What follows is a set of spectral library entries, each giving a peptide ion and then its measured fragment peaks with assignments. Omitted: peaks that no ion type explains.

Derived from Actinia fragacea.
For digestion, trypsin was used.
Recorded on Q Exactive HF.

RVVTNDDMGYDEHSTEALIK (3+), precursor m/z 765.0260
moz: 102.055 relInt: 10 assignment: imm E
moz: 104.053 relInt: 15 assignment: imm M
moz: 110.071 relInt: 33 assignment: imm H
moz: 120.081 relInt: 10 assignment: b2-NH3^2+
moz: 129.102 relInt: 39 assignment: y1-H2O
moz: 130.086 relInt: 36 assignment: y1-NH3
moz: 136.075 relInt: 40 assignment: imm Y
moz: 147.112 relInt: 60 assignment: y1
moz: 260.196 relInt: 24 assignment: y2
moz: 449.751 relInt: 19 assignment: y8^2+
moz: 505.269 relInt: 11 assignment: y9-H2O^2+
moz: 674.406 relInt: 9 assignment: y6
moz: 681.828 relInt: 11 assignment: y12^2+
moz: 685.360 relInt: 17 assignment: b6
moz: 747.348 relInt: 12 assignment: y13^2+
moz: 759.025 relInt: 12 assignment: precursor-H2O^3+
moz: 759.360 relInt: 20 assignment: precursor-H2O^3+ iso1
moz: 761.438 relInt: 28 assignment: y7
moz: 766.823 relInt: 19 assignment: b13^2+
moz: 800.386 relInt: 62 assignment: b7
moz: 810.338 relInt: 16 assignment: b14^2+
moz: 852.356 relInt: 11 assignment: b15-NH3^2+
moz: 860.859 relInt: 12 assignment: b15^2+
moz: 898.496 relInt: 14 assignment: y8
moz: 916.383 relInt: 18 assignment: b16-H2O^2+
moz: 925.380 relInt: 53 assignment: b16^2+
moz: 931.427 relInt: 12 assignment: b8
moz: 951.898 relInt: 11 assignment: b17-H2O^2+
moz: 960.901 relInt: 100 assignment: b17^2+
moz: 988.448 relInt: 30 assignment: b9
moz: 1017.445 relInt: 37 assignment: b18^2+
moz: 1027.534 relInt: 9 assignment: y9
moz: 1142.563 relInt: 15 assignment: y10
moz: 1266.541 relInt: 25 assignment: b11
moz: 1395.587 relInt: 27 assignment: b12
Probability correct: 90%

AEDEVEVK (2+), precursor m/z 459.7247
moz: 102.055 relInt: 35 assignment: imm E
moz: 129.102 relInt: 13 assignment: y1-H2O
moz: 130.086 relInt: 8 assignment: y1-NH3
moz: 147.112 relInt: 22 assignment: y1
moz: 173.092 relInt: 100 assignment: a2
moz: 201.086 relInt: 40 assignment: b2
moz: 201.122 relInt: 3 assignment: internal EV-CO
moz: 211.107 relInt: 1 assignment: internal EV-H2O
moz: 217.081 relInt: 5 assignment: internal ED-CO
moz: 227.065 relInt: 5 assignment: internal ED-H2O
moz: 228.170 relInt: 3 assignment: y2-H2O
moz: 229.118 relInt: 13 assignment: internal EV
moz: 245.076 relInt: 23 assignment: internal ED
moz: 246.180 relInt: 38 assignment: y2
moz: 316.113 relInt: 6 assignment: b3
moz: 326.134 relInt: 2 assignment: internal DEV-H2O
moz: 328.186 relInt: 2 assignment: internal VEV
moz: 340.149 relInt: 3 assignment: internal EVE-H2O
moz: 344.144 relInt: 21 assignment: internal DEV
moz: 356.107 relInt: 5 assignment: internal EDE-H2O
moz: 357.212 relInt: 17 assignment: y3-H2O
moz: 358.160 relInt: 4 assignment: internal EVE
moz: 374.118 relInt: 3 assignment: internal EDE
moz: 375.222 relInt: 17 assignment: y3
moz: 473.186 relInt: 27 assignment: internal EDEV
moz: 474.291 relInt: 19 assignment: y4
moz: 585.321 relInt: 5 assignment: y5-H2O
moz: 603.332 relInt: 15 assignment: y5
moz: 700.347 relInt: 3 assignment: y6-H2O
moz: 718.359 relInt: 70 assignment: y6
moz: 829.390 relInt: 8 assignment: y7-H2O
moz: 847.401 relInt: 15 assignment: y7
Probability correct: 99%

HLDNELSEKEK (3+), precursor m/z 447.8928
moz: 102.055 relInt: 38 assignment: imm E
moz: 110.071 relInt: 58 assignment: imm H
moz: 129.102 relInt: 100 assignment: y1-H2O
moz: 130.086 relInt: 14 assignment: y1-NH3
moz: 147.112 relInt: 19 assignment: y1
moz: 223.155 relInt: 12 assignment: a2
moz: 251.150 relInt: 29 assignment: b2
moz: 258.144 relInt: 14 assignment: y2-H2O
moz: 276.155 relInt: 11 assignment: y2
moz: 296.620 relInt: 6 assignment: b5-NH3^2+
moz: 338.181 relInt: 8 assignment: a3
moz: 348.165 relInt: 11 assignment: b3-H2O
moz: 366.176 relInt: 9 assignment: b3
moz: 367.206 relInt: 6 assignment: y6^2+
moz: 404.250 relInt: 16 assignment: y3
moz: 442.219 relInt: 7 assignment: precursor-NH3^3+
moz: 452.223 relInt: 7 assignment: a4
moz: 474.218 relInt: 13 assignment: internal SEKE
moz: 480.219 relInt: 34 assignment: b4
moz: 533.289 relInt: 6 assignment: y4
moz: 581.264 relInt: 11 assignment: a5
moz: 602.309 relInt: 7 assignment: y5-H2O
moz: 609.260 relInt: 68 assignment: b5
moz: 620.322 relInt: 56 assignment: y5
moz: 733.404 relInt: 11 assignment: y6
Probability correct: 99%

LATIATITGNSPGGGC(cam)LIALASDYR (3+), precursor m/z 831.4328
moz: 133.043 relInt: 6 assignment: imm C(cam)
moz: 157.133 relInt: 8 assignment: a2
moz: 175.118 relInt: 10 assignment: y1
moz: 185.128 relInt: 16 assignment: b2
moz: 187.144 relInt: 6 assignment: internal TI-CO
moz: 215.138 relInt: 6 assignment: internal TI
moz: 268.164 relInt: 21 assignment: b3-H2O
moz: 269.123 relInt: 5 assignment: internal PGGG
moz: 286.175 relInt: 20 assignment: b3
moz: 321.154 relInt: 4 assignment: y2-NH3
moz: 338.181 relInt: 86 assignment: y2
moz: 357.212 relInt: 10 assignment: internal ATIA
moz: 360.149 relInt: 4 assignment: internal TGNS
moz: 371.264 relInt: 5 assignment: a4
moz: 381.248 relInt: 15 assignment: b4-H2O
moz: 399.258 relInt: 7 assignment: b4
moz: 429.153 relInt: 9 assignment: internal PGGGC(cam)
moz: 452.285 relInt: 8 assignment: b5-H2O
moz: 453.207 relInt: 9 assignment: y3
moz: 470.296 relInt: 6 assignment: b5
moz: 540.239 relInt: 29 assignment: y4
moz: 542.237 relInt: 8 assignment: internal PGGGC(cam)L
moz: 553.332 relInt: 24 assignment: b6-H2O
moz: 571.342 relInt: 8 assignment: b6
moz: 611.276 relInt: 55 assignment: y5
moz: 666.415 relInt: 18 assignment: b7-H2O
moz: 684.426 relInt: 5 assignment: b7
moz: 724.359 relInt: 48 assignment: y6
moz: 767.462 relInt: 6 assignment: b8-H2O
moz: 785.473 relInt: 4 assignment: b8
moz: 795.396 relInt: 100 assignment: y7
moz: 908.479 relInt: 46 assignment: y8
moz: 1021.563 relInt: 15 assignment: y9
moz: 1025.563 relInt: 5 assignment: b11-H2O
moz: 1043.569 relInt: 10 assignment: b11
moz: 1181.593 relInt: 5 assignment: y10
moz: 1238.616 relInt: 4 assignment: y11
moz: 1295.640 relInt: 4 assignment: y12
moz: 1352.656 relInt: 6 assignment: y13
moz: 1449.709 relInt: 12 assignment: y14
Probability correct: 99%